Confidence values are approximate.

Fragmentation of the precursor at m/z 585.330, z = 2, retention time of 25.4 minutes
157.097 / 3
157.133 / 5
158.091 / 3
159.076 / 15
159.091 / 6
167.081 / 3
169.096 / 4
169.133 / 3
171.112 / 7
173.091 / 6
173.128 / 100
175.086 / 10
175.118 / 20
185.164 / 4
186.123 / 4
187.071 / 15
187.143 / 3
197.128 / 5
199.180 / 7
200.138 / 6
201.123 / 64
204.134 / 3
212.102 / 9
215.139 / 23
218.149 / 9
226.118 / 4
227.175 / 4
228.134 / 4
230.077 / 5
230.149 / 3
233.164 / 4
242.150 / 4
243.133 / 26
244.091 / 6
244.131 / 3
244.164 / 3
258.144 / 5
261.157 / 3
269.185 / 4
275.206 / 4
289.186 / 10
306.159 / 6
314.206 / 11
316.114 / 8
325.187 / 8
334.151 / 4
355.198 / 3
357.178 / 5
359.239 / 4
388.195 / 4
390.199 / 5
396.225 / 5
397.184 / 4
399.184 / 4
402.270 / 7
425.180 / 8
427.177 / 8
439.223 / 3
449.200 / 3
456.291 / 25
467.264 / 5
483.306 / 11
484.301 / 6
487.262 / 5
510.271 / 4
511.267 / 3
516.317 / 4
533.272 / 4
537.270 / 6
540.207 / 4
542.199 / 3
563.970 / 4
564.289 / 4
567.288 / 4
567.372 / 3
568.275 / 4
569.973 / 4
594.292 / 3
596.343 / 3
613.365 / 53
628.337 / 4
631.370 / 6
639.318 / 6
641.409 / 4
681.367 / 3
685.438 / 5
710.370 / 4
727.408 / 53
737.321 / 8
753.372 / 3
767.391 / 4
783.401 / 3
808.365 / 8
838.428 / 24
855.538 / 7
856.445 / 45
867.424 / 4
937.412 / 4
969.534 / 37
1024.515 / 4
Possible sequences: {"SLLENPNLAAK": 0.99}
Calculated monoisotopic mass: 1168.6452 Da; Intensity explained: 54%; Residues the ladder does not order: S1-L2, A10-K11
Fragment ions: 173.128 a_2 | 201.123 b_2 | 727.408 y_7 | 613.365 y_6 | 856.445 y_8 | 969.534 y_9 | 243.133 int(LE) | 215.139 int(LE-CO) | 314.206 b_3 | 289.186 y_3 | 218.149 y_2 | 212.102 int(NP) | 325.187 int(PNL) | 199.180 int(LL-CO) | 402.270 y_4 | 244.091 int(EN) | 200.138 y_2-H2O | 357.178 int(LEN) | 396.225 int(PNLA) | 227.175 int(LL) | 228.134 int(NL) | 516.317 y_5 | 596.343 y_6-NH3

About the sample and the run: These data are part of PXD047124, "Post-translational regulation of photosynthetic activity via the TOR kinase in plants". The biological material was derived from Nicotiana benthamiana. Recorded for this sample: material: leaf; treatment: AZD-8055 (TOR inhibitor); dose: 10 µM. The digesting enzyme was trypsin. How were the spectra acquired? On Q Exactive, using HCD.